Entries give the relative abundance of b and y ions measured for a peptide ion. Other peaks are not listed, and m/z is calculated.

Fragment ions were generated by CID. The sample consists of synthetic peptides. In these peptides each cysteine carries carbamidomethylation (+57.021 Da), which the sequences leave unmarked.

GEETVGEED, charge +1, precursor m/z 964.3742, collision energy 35
316.11	5	b3
417.16	4	b4
449.15	5	y4
516.23	33	b5
548.22	28	y5
573.25	8	b6
649.27	42	y6
702.29	84	b7
778.31	24	y7
831.34	100	b8
907.35	2	y8

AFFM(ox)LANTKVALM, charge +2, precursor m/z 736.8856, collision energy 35
263.14	15	y2
334.18	3	y3
366.18	3	b3
433.25	7	y4
513.22	11	b4
520.77	1	b9^2+
554.30	3	y10^2+
561.34	13	y5
570.30	18	b10^2+
605.82	58	b11^2+
626.30	25	b5
627.83	25	y11^2+
662.39	100	y6
697.34	29	b6
701.37	9	y12^2+
776.43	12	y7
811.38	12	b7
847.47	13	y8
912.43	12	b8
960.55	5	y9
1040.52	16	b9
1107.59	3	y10
1139.59	24	b10
1210.63	67	b11
1323.71	8	b12

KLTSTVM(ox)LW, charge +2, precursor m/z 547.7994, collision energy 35
205.10	35	y1
242.19	4	b2
318.18	33	y2
343.23	11	b3
389.21	6	b7^2+
430.27	5	b4
445.75	10	b8^2+
465.22	24	y3
531.31	9	b5
564.29	6	y4
630.38	27	b6
665.33	4	y5
752.36	11	y6
777.42	48	b7
853.41	7	y7
890.50	100	b8

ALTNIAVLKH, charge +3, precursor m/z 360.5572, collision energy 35
156.08	8	y1
185.13	13	b2
286.18	2	b3
340.73	2	y6^2+
397.75	3	y7^2+
448.27	100	y8^2+
496.32	5	y4
504.81	5	y9^2+

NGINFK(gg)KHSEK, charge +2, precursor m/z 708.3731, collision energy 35
276.16	4	y2
285.16	13	b3
314.67	5	y5^2+
363.19	26	y3
399.20	5	b4
435.74	5	y6^2+
500.25	52	y4
509.28	9	y7^2+
527.28	9	b8^2+
546.27	15	b5
566.30	34	y8^2+
570.80	29	b9^2+
622.84	42	y9^2+
628.34	30	y5
635.32	54	b10^2+
651.35	100	y10^2+
788.40	24	b6
870.48	25	y6
916.50	19	b7
1017.55	21	y7
1053.56	4	b8
1131.59	46	y8
1140.59	7	b9
1269.63	9	b10

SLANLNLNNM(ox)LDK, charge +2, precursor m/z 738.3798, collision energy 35
262.14	8	y2
272.16	4	b3
375.22	8	y3
386.20	8	b4
499.29	22	b5
522.26	10	y4
545.78	4	y9^2+
602.80	14	y10^2+
613.33	11	b6
636.30	25	y5
638.32	51	y11^2+
694.86	2	y12^2+
726.41	17	b7
750.35	57	y6
840.46	6	b8
863.43	44	y7
954.50	4	b9
977.47	100	y8
1090.56	22	y9
1101.54	6	b10
1204.60	15	y10
1214.62	5	b11
1275.64	8	y11
1329.65	11	b12

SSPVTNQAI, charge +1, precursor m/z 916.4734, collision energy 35
331.20	1	y3
445.24	4	y4
472.24	1	b5
546.29	18	y5
586.28	6	b6
714.34	24	b7
742.41	100	y7
785.38	36	b8

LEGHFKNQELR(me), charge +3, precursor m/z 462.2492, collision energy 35
151.61	1	y2^2+
189.13	3	y1
216.13	2	y3^2+
219.11	1	b4^2+
243.13	11	b2
300.16	1	b3
302.22	10	y2
337.19	4	y5^2+
356.69	3	b6^2+
401.23	4	y6^2+
413.71	6	b7^2+
431.26	11	y3
437.21	5	b4
474.77	14	y7^2+
477.74	2	b8^2+
542.26	6	b9^2+
543.30	11	y8^2+
559.32	7	y4
571.81	100	y9^2+
584.28	6	b5
636.33	31	y10^2+
673.36	6	y5
712.38	4	b6
801.46	1	y6
948.53	2	y7